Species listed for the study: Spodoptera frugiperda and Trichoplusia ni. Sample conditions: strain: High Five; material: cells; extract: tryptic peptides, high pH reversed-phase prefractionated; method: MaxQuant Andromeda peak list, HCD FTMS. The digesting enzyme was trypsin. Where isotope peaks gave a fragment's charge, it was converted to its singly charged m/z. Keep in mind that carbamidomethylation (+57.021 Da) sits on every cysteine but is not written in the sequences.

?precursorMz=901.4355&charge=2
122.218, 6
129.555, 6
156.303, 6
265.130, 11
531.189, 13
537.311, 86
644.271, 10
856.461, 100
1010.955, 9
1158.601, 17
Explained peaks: 537.311 -> y_5; 1158.601 -> y_10; 531.189 -> b_4; 644.271 -> b_5 +I
Top candidate: [Acetyl]-MENNIMEFTLPPAPR
Assignment confidence: weak